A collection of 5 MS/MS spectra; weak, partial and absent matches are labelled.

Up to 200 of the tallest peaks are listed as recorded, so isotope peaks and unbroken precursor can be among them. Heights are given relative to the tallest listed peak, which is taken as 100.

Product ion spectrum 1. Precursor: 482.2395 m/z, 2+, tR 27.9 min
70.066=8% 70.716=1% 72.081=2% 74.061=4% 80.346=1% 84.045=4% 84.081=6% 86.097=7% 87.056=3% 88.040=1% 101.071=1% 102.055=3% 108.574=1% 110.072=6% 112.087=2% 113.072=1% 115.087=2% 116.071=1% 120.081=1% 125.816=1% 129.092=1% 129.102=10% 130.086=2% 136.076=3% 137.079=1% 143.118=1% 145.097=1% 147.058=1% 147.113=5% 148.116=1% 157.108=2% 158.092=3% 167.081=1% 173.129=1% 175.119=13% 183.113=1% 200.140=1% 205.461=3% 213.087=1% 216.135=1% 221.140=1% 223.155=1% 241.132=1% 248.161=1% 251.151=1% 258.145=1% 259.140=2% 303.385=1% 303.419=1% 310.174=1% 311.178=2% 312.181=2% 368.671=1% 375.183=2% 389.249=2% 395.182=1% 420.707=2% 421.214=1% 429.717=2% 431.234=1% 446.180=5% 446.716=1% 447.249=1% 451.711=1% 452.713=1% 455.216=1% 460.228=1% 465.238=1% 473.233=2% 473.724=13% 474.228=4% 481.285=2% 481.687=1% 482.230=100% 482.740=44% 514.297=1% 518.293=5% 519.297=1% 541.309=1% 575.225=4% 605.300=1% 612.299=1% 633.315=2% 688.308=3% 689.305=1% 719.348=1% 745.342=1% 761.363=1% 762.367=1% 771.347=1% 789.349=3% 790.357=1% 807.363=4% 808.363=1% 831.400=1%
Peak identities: y1 +R = 175.119 | y3 +LT = 389.249 | y4 +E = 518.293 | y5 +D = 633.315 | y6 +C[+71.0371] = 807.363 | b3 +RC[+71.0371]D = 446.180 | b4 +E = 575.225 | b5 +L = 688.308 | b6 +T = 789.349 | b6^2 = 395.182 | y1-H2O = 157.108 | y1-NH3 = 158.092 | y2-NH3 = 259.140 | b6-H2O = 771.347 | a6 = 761.363 | precursor-H2O^2 = 473.233 | precursor-NH3^2 = 473.724 | immonium T = 74.061 | immonium E-H2O = 84.045 | immonium L/I = 86.097 | immonium D = 88.040 | immonium E = 102.055 | immonium R-NH3 = 112.087 | precursor-NH3^2 M+1 = 474.228 | y4 M+1 = 519.297 | b5 M+1 = 689.305 | a6 M+1 = 762.367 | b6 M+1 = 790.357 | y6 M+1 = 808.363
Proposed sequence: RC[+71.0371]DELTR, fair

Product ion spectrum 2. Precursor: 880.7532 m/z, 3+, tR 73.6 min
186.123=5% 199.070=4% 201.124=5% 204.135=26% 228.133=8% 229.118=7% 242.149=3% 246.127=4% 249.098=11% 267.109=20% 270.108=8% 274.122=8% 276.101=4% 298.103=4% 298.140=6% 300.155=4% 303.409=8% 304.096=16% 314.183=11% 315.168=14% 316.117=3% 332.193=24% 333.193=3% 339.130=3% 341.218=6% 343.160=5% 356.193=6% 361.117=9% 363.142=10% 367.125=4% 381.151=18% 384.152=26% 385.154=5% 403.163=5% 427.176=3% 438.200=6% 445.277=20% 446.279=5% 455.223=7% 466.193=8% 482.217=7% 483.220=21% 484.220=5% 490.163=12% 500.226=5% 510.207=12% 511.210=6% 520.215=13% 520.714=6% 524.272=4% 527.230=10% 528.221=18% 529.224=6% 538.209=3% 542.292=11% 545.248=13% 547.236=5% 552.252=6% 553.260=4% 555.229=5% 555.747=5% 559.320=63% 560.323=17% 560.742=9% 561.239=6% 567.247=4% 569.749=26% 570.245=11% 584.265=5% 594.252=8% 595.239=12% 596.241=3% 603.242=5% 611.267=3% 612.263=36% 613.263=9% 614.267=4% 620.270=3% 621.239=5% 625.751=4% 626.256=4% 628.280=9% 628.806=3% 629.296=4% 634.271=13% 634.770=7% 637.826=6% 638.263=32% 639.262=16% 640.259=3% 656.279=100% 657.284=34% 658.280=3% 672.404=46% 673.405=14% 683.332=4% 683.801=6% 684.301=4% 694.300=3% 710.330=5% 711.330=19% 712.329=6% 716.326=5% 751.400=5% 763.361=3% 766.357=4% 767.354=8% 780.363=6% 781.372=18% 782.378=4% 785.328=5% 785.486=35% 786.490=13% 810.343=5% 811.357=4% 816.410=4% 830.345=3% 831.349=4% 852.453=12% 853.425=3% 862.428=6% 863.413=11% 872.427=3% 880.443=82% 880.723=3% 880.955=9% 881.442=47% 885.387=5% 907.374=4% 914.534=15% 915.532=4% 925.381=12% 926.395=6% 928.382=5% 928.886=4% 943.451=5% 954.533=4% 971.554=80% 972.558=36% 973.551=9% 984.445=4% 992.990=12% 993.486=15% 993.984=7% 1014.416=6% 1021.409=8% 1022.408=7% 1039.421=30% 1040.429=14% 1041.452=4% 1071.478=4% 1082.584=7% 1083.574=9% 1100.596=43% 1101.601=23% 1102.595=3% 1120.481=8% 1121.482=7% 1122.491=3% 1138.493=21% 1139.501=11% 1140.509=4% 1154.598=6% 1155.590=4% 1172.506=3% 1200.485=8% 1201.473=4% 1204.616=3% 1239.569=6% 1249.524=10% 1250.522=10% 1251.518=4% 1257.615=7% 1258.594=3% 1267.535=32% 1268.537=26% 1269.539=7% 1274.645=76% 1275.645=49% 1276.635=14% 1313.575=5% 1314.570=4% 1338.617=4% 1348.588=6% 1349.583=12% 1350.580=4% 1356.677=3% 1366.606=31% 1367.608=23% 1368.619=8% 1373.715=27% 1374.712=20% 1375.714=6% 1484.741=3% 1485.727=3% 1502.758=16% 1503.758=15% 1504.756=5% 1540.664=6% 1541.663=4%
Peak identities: y2 +GK = 204.135 | y3 +Q = 332.193 | y4 +L = 445.277 | y5 +N = 559.320 | y6 +I = 672.404 | y7 +L = 785.486 | y8 +E = 914.534 | y9 +G = 971.554 | y10 +E = 1100.596 | y11 +C[+71.0371] = 1274.645 | y11^2 = 637.826 | y12 +V = 1373.715 | y13 +E = 1502.758 | y18^2 = 992.990 | b2 +EH = 267.109 | b3 +N = 381.151 | b4 +F = 528.221 | b5 +Q = 656.279 | b8 +PGD = 925.381 | b9 +N = 1039.421 | b9^2 = 520.215 | b10 +V = 1138.493 | b10^2 = 569.749 | b11 +E = 1267.535 | b11^2 = 634.271 | b12 +V = 1366.606 | b12^2 = 683.801 | b13 +C[+71.0371] = 1540.664 | b16^2 +EGE = 928.382 | y2-H2O = 186.123 | y3-H2O = 314.183 | y3-NH3 = 315.168 | y5-NH3 = 542.292 | y9-NH3 = 954.533 | y10-H2O = 1082.584 | y10-NH3 = 1083.574 | y11-NH3 = 1257.615 | y12-NH3 = 1356.677 | y13-H2O = 1484.741 | y13-NH3 = 1485.727 | b2-H2O = 249.098 | b3-H2O = 363.142 | b4-H2O = 510.207 | b5-H2O = 638.263 | b8-H2O = 907.374 | b9-H2O = 1021.409 | b10-H2O = 1120.481 | b10-H2O^2 = 560.742 | b11-H2O = 1249.524 | b12-H2O = 1348.588 | b12-NH3 = 1349.583 | a4 = 500.226 | a5 = 628.280 | a12 = 1338.617 | int. VE-CO = 201.124 | int. IN = 228.133 | int. VE = 229.118 | int. LQ = 242.149 | int. VC[+71.0371]-CO = 246.127 | int. PGD = 270.108 | int. VC[+71.0371] = 274.122 | int. C[+71.0371]E-CO = 276.101 | int. GEL = 300.155 | int. C[+71.0371]E = 304.096 | int. LIN = 341.218 | int. NVE = 343.160 | int. NLQ = 356.193 | int. C[+71.0371]EG = 361.117 | int. PGDN = 384.152 | int. EVC[+71.0371]-H2O = 385.154 | int. EVC[+71.0371] = 403.163 | int. PGDNV = 483.220 | int. C[+71.0371]EGE = 490.163 | int. PGDNVE = 612.263 | y3 M+1 = 333.193 | y4 M+1 = 446.279 | int. PGDNV M+1 = 484.220 | b4-H2O M+1 = 511.210 | b9^2 M+1 = 520.714 | b4 M+1 = 529.224 | y5 M+1 = 560.323 | b10-H2O^2 M+1 = 561.239 | int. PGDNVE M+1 = 613.263 | int. PGDNVE M+2 = 614.267 | b11^2 M+1 = 634.770 | b5-H2O M+1 = 639.262 | b5-H2O M+2 = 640.259 | b5 M+1 = 657.284 | y6 M+1 = 673.405 | b12^2 M+1 = 684.301 | y7 M+1 = 786.490 | y8 M+1 = 915.532 | b16^2 M+1 = 928.886 | y9 M+1 = 972.558 | y18^2 M+1 = 993.486 | y18^2 M+2 = 993.984 | b9-H2O M+1 = 1022.408 | b9 M+1 = 1040.429 | y10 M+1 = 1101.601 | b10-H2O M+1 = 1121.482 | b10-H2O M+2 = 1122.491 | b10 M+1 = 1139.501 | b10 M+2 = 1140.509 | b11-H2O M+1 = 1250.522 | b11-H2O M+2 = 1251.518 | b11 M+1 = 1268.537 | b11 M+2 = 1269.539 | y11 M+1 = 1275.645 | b12-NH3 M+1 = 1350.580 | b12 M+1 = 1367.608 | b12 M+2 = 1368.619 | y12 M+1 = 1374.712 | y12 M+2 = 1375.714 | y13 M+1 = 1503.758 | y13 M+2 = 1504.756 | b13 M+1 = 1541.663
Proposed sequence: EHNFQPGDNVEVC[+71.0371]EGELINLQGK, good
Elemental formula: C112H174N32O40S; Error: +3.5 ppm; Protein match: Transcription elongation factor SPT5 (SUPT5H, O00267); Position in protein: 417-439

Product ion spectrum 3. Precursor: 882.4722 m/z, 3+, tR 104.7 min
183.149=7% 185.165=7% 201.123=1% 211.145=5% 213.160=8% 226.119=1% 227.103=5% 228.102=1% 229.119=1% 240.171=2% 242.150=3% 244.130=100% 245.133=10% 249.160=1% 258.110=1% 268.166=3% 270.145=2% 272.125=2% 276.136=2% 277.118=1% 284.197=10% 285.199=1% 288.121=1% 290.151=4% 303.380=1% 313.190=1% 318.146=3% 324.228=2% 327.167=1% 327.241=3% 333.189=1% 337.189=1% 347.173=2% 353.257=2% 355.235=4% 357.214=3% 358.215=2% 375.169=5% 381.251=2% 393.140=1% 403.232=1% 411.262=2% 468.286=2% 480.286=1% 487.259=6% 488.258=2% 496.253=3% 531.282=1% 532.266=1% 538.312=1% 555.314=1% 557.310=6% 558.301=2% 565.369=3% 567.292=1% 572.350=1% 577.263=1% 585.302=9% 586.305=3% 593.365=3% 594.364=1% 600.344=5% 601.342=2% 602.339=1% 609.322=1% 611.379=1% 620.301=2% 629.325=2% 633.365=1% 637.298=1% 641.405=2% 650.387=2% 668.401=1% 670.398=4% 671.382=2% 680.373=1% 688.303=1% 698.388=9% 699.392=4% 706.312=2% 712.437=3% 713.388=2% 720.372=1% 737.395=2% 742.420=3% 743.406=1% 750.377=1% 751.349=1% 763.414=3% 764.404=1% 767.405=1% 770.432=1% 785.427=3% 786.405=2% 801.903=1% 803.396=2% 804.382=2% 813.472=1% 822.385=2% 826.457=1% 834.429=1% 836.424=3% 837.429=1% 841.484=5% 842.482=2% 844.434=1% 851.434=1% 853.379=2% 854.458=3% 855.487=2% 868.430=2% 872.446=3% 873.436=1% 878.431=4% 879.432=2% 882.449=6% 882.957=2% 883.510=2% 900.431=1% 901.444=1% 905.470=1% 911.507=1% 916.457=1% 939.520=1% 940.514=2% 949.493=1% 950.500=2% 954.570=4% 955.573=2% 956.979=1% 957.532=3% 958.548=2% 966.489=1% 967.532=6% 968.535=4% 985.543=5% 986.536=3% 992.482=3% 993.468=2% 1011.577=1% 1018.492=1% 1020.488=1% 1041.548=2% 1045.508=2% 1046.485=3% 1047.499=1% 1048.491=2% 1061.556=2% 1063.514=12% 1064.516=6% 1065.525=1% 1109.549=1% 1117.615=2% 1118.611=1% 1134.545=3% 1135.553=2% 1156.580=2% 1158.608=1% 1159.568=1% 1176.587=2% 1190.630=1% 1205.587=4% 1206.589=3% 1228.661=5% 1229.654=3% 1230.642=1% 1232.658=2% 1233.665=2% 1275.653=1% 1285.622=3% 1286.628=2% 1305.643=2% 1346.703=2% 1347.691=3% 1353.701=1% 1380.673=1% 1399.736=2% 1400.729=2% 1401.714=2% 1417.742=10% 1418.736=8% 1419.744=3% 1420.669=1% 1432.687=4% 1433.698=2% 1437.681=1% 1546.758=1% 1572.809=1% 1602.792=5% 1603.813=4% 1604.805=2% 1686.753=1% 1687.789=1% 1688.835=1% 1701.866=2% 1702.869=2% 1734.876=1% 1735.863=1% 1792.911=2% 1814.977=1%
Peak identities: y2 +PQ = 244.130 | y3 +L = 357.214 | y5 +SS = 531.282 | y12 = 1228.661 | b2 +LV = 213.160 | b3 +A = 284.197 | b4 +A = 355.235 | b6 +PL = 565.369 | b7 +F = 712.437 | b8 +E = 841.484 | b9 +L = 954.570 | b11 +YD = 1232.658 | b12 +N = 1346.703 | b13 +A = 1417.742 | b16 +PGY = 1734.876 | y2-H2O = 226.119 | y2-NH3 = 227.103 | b13-H2O = 1399.736 | a2 = 185.165 | a4 = 327.241 | int. PL-CO = 183.149 | int. IS = 201.123 | int. PL = 211.145 | int. VAA = 242.150 | int. GPI = 268.166 | int. FE = 277.118 | int. PGY = 318.146 | int. PII = 324.228 | int. PLF = 358.215 | int. PGYG = 375.169 | int. GPII = 381.251 | int. YDN = 393.140 | int. PIIS = 411.262 | int. PLFE = 487.259 | int. PGYGPI = 585.302 | int. PLFEL = 600.344 | int. PIISSL = 611.379 | y2 M+1 = 245.133 | b3 M+1 = 285.199 | int. PLFE M+1 = 488.258 | int. PGYGPI M+1 = 586.305 | int. PLFEL M+1 = 601.342 | b8 M+1 = 842.482 | b9 M+1 = 955.573 | y12 M+1 = 1229.654 | b11 M+1 = 1233.665 | b13-H2O M+1 = 1400.729 | b13 M+1 = 1418.736 | b13 M+2 = 1419.744
Proposed sequence: LVAAPLFELYDNAPGYGPIISSLPQ, firm
Elemental formula: C125H189N27O36; Error: +6.0 ppm; Protein match: Cleavage and polyadenylation specificity factor subunit 5 (NUDT21, O43809); Position in protein: 193-217

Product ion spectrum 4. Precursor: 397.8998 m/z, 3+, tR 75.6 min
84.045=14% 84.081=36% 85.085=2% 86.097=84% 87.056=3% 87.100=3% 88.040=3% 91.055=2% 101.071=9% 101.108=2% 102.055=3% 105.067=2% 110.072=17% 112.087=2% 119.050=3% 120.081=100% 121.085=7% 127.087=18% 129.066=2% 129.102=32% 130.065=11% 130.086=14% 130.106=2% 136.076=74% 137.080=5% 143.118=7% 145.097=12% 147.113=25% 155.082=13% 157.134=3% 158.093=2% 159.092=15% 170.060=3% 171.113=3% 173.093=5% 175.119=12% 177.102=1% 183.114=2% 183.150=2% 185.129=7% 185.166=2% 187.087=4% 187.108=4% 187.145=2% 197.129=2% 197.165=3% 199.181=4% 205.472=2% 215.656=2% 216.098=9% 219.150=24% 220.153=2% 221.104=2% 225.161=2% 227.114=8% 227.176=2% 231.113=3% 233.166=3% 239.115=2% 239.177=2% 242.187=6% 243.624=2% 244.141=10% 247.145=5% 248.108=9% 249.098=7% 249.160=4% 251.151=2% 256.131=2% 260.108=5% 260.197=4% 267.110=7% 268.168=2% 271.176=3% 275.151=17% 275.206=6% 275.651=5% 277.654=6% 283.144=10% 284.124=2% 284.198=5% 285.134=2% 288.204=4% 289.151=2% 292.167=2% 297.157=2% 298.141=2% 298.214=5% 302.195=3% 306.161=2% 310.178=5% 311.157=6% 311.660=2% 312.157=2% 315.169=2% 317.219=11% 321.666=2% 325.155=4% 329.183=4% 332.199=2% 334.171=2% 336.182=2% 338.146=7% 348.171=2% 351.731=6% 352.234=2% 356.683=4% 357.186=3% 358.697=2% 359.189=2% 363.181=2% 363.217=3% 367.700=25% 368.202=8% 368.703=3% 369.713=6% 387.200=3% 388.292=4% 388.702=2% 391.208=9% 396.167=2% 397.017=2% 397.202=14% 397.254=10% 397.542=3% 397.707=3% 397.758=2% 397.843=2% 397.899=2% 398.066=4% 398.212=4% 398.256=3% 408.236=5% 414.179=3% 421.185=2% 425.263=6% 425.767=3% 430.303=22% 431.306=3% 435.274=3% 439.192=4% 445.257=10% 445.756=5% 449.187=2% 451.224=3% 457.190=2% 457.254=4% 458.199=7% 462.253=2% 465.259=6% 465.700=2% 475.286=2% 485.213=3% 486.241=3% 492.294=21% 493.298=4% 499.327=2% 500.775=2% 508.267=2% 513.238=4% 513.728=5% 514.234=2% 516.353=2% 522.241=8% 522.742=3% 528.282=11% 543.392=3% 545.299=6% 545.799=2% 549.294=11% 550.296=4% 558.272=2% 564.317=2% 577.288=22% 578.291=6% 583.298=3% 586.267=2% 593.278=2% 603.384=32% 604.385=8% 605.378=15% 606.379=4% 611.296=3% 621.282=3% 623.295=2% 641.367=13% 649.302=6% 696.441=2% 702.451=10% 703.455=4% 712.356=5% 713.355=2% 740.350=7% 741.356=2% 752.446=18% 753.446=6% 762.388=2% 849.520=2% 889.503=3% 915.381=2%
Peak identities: y1 +K = 147.113 | y2 +L = 260.197 | y3 +G = 317.219 | y4 +L = 430.303 | y4^2 = 215.656 | y5 +I = 543.392 | b4 = 486.241 | b4^2 = 243.624 | b5 +Y = 649.302 | b5^2 = 325.155 | b6 +I = 762.388 | y1-H2O = 129.102 | y1-NH3 = 130.086 | y2-H2O = 242.187 | precursor^3 = 397.899 | int. ILG = 284.198 | immonium K-NH3 = 84.081 | immonium L/I = 86.097 | immonium K = 101.108 | immonium Y = 136.076 | immonium K-NH3 M+1 = 85.085 | immonium L/I M+1 = 87.100 | y1-H2O M+1 = 130.106 | immonium Y M+1 = 137.080 | y4 M+1 = 431.306
Proposed sequence: M[+15.9949]KLD[-18.0106]YILGLK, fair

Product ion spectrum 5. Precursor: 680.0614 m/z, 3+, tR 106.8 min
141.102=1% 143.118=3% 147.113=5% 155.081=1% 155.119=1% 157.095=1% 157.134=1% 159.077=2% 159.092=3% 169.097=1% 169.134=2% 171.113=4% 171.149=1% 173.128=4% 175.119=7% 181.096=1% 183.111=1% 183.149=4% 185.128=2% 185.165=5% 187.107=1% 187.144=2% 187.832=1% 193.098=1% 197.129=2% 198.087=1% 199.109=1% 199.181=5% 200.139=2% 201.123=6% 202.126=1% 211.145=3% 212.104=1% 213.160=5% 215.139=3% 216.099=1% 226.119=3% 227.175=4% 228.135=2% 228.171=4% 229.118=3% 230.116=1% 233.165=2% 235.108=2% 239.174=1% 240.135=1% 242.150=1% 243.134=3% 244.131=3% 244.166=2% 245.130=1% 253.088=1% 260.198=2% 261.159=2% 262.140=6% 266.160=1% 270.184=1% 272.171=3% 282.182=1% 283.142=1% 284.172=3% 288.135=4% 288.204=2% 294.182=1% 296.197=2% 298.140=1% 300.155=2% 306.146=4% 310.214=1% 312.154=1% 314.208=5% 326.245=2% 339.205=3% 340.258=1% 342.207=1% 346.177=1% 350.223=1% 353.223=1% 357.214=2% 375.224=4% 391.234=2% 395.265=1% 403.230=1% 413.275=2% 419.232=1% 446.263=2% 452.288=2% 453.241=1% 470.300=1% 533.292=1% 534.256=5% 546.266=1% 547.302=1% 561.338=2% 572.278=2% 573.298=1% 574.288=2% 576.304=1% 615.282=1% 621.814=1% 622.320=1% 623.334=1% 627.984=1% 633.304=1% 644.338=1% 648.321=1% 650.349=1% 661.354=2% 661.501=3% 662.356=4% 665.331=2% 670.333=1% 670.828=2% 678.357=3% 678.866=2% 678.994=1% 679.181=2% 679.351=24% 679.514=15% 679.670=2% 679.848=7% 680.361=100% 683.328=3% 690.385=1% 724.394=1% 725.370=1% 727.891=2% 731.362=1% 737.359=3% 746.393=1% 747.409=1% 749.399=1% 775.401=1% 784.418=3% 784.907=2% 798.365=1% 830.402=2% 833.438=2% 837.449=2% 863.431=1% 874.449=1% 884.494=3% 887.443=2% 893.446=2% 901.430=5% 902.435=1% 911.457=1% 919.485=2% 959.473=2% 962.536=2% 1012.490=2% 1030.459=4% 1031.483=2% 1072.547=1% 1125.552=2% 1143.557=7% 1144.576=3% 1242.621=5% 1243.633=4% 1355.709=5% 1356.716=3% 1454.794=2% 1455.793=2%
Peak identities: y1 +K = 147.113 | y2 +H = 284.172 | y4 +FD = 546.266 | y5 +H = 683.328 | y6 +F = 830.402 | y7 +A = 901.430 | y8 +E = 1030.459 | y9 +L = 1143.557 | y9^2 = 572.278 | y10 +V = 1242.621 | y10^2 = 621.814 | y11 +I = 1355.709 | y11^2 = 678.357 | y12 +V = 1454.794 | y12^2 = 727.891 | y15^2 +SLL = 884.494 | y17^2 +GV = 962.536 | b2 +LG = 171.113 | b3 +V = 270.184 | b4 +S = 357.214 | b5 +L = 470.300 | y2-H2O = 266.160 | y9-H2O = 1125.552 | b4-H2O = 339.205 | b5-H2O = 452.288 | a2 = 143.118 | int. SLL-H2O = 296.197 | int. SLL = 314.208 | int. LLV = 326.245 | int. VSLL = 413.275 | y10^2 M+1 = 622.320 | y7 M+1 = 902.435 | y10 M+1 = 1243.633 | y11 M+1 = 1356.716 | y12 M+1 = 1455.793
Proposed sequence: LGVSLLVIVLEAFHFDHK selected as M+1, firm
Elemental formula: C98H153N23O24; Protein match: Small subunit processome component 20 homolog (UTP20, O75691); Position in protein: 1672-1689

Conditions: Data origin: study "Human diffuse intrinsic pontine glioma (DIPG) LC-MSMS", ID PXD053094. Biological source: Homo sapiens. The protease here was trypsin. The peptide ions were fragmented by HCD; the mass spectrometer was Q Exactive HF.